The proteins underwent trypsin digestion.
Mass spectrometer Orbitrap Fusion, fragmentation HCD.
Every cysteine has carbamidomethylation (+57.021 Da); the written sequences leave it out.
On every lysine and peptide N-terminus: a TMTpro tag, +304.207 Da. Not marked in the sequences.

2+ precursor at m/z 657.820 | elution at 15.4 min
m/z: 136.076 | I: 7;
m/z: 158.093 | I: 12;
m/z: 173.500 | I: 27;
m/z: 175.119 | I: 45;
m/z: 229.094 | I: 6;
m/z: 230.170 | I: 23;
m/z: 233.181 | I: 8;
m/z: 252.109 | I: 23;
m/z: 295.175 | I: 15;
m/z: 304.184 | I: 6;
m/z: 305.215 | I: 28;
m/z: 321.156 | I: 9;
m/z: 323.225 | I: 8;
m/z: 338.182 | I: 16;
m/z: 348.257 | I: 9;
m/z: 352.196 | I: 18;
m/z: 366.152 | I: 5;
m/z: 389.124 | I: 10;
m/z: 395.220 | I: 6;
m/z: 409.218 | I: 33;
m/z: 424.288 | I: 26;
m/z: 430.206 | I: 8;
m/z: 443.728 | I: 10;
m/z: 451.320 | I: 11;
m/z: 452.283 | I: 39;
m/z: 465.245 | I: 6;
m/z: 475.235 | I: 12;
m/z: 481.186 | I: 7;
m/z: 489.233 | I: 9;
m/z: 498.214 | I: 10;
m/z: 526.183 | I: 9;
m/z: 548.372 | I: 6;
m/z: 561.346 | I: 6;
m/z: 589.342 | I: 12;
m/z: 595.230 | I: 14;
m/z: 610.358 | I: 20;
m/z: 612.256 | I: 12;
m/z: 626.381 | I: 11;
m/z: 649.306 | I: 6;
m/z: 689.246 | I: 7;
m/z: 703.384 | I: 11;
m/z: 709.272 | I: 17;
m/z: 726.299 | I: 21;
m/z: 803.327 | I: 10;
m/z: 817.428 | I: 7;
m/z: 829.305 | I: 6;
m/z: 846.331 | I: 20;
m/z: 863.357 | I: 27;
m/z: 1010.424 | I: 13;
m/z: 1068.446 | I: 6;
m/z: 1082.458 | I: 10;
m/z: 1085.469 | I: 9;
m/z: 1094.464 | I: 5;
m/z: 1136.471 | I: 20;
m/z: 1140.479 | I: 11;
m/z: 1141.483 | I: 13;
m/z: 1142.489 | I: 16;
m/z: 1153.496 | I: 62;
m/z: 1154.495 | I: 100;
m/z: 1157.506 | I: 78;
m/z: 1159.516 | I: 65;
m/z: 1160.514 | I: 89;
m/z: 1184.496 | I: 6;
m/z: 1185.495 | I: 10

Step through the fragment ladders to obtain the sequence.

Precursor neutral mass is 1313.625 Da (m/z 657.820, charge state 2+).

y ladder, read from the C-terminal end, beginning with water plus a proton (19.018):
y1 175.119: +156.101 = R
y2 338.182: +163.063 = Y
y3 498.214: +160.032 = C(+57.02)
y4 612.256: +114.042 = N
y5 726.299: +114.043 = N
y6 863.357: +137.058 = H
Subtracting the last y ion from MH+: 451.28 = F with the terminal +304.21

b series (read from the N-terminus; start 1.007, a proton):
b1 452.283: +451.276 = F with the terminal +304.21
b2 589.342: +137.059 = H
b3 703.384: +114.042 = N
b4 817.428: +114.044 = N
From: last b ion; to: whole peptide (MH+ - H2O); difference: 479.19 = an unresolved gap

The peptide assignment is FHNNCYR, for which the calculated mass is 1313.626 Da.

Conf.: 0.99
Identified fragments:
175.119 y1
338.182 y2
498.214 y3
612.256 y4
726.299 y5
863.357 y6
452.283 b1
589.342 b2
703.384 b3
817.428 b4
409.218 b4++
489.233 b5++
158.093 y1-NH3
321.156 y2-NH3
481.186 y3-NH3
595.230 y4-NH3
709.272 y5-NH3
846.331 y6-NH3
424.288 a1
561.346 a2
649.306 precursor-NH3++
366.152 HNN internal
389.124 NNC internal
526.183 HNNC internal
136.076 immonium Y
305.215 intact tag